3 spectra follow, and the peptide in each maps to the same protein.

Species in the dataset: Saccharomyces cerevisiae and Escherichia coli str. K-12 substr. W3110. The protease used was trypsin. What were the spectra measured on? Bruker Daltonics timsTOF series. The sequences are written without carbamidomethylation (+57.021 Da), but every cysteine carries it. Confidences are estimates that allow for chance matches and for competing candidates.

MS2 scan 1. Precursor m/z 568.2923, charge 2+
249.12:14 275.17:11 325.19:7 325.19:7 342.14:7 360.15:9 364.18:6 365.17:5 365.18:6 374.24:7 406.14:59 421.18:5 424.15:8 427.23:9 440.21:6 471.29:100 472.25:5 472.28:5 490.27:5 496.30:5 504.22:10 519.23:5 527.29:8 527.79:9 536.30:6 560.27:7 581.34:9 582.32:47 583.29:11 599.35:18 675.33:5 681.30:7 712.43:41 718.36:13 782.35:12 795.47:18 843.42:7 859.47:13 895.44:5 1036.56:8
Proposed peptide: EFM(+15.99)IQPVGAK (prob. 99%)
Peak annotations: {"y5": 471.29, "b3-H2O": 406.14, "y6-NH3": 582.32, "y7": 712.43, "y6": 599.35, "y8-CH4SO": 795.47, "a2": 249.12, "y8": 859.47, "y3": 275.17, "b3": 424.15, "internal QPV": 325.19, "y4": 374.24, "p-CH4SO^2": 536.30, "b4-H2O": 519.23}

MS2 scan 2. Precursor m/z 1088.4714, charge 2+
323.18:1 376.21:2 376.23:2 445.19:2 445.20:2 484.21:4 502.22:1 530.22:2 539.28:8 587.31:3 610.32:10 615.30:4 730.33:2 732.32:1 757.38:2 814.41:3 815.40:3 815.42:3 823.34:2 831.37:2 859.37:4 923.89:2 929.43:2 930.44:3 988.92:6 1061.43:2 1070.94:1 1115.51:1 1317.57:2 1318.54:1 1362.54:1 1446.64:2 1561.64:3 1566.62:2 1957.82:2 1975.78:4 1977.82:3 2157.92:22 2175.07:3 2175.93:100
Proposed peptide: SIEDGLDESDWDGFAYQTK (prob. 99%)
Peak annotations: {"p": 2175.93, "y5": 610.32, "y4": 539.28, "b8": 859.37, "b6": 615.30, "b5-H2O": 484.21, "y17": 1975.78, "a6": 587.31, "y13": 1561.64, "y7 isotope": 815.42, "y7": 814.41, "y8": 929.43, "b14": 1566.62, "y3": 376.21, "b7": 730.33, "y16^2": 923.89, "y11": 1317.57, "b4": 445.20, "y6": 757.38, "a8": 831.37, "b10": 1061.43, "y12": 1446.64, "y17-H2O": 1957.82, "y9": 1115.51, "b5": 502.22, "b12": 1362.54}

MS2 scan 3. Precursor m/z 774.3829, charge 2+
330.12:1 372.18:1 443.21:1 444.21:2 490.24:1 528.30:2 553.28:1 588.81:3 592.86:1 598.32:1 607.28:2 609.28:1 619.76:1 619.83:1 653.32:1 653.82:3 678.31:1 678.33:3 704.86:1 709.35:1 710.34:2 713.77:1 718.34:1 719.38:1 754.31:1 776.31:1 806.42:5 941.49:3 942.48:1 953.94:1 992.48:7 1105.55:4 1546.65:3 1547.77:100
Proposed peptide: IEEALGEKAPYN(+0.98)GR (prob. 85%)
Peak annotations: {"p": 1547.77, "y9": 992.48, "y7": 806.42, "y10": 1105.55, "y11^2": 588.81, "b9": 941.49, "y6": 678.33, "y5": 607.28, "b4": 443.21, "y12^2": 653.32, "y10^2": 553.28, "y13-NH3^2": 709.35}

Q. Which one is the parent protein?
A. Enolase (eno, P0A6Q1, Escherichia coli).

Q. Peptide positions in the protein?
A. EFMIQPVGAK (168-177), SIEDGLDESDWDGFAYQTK (288-306), IEEALGEKAPYNGR (412-425).

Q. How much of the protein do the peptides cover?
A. The coverage comes to 43 of 432 residues, or 10%.